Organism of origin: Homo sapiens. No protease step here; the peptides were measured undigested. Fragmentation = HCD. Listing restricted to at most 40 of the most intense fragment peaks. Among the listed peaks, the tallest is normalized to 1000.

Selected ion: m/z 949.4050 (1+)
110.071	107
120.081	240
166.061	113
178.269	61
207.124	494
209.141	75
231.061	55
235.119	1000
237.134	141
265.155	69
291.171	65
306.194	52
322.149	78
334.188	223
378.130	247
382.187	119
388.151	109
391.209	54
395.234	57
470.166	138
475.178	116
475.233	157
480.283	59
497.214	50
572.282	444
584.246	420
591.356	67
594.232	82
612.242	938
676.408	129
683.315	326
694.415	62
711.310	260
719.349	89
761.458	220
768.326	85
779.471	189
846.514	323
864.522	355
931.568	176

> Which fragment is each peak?
110.071 (imm. H), 120.081 (imm. F), 231.061 (b2), 334.188 (int PHV), 378.130 (b3), 382.187 (int FPH), 391.209 (int PHVG), 475.178 (b4), 475.233 (y4), 497.214 (int DFPH), 572.282 (y5), 584.246 (a5), 594.232 (b5-H2O), 612.242 (b5), 683.315 (a6), 711.310 (b6), 719.349 (y6), 768.326 (b7)

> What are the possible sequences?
{"DDFPHVGY": "99%"}

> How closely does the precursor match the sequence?
The calculated m/z is 949.4050, so the error is 0.0 ppm.

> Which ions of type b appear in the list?
b2, b3, b4, b5, b6 and b7.

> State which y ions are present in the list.
y4, y5 and y6.

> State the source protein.
Ribosome biogenesis protein BOP1 (BOP1, Q14137), residues 145 to 152.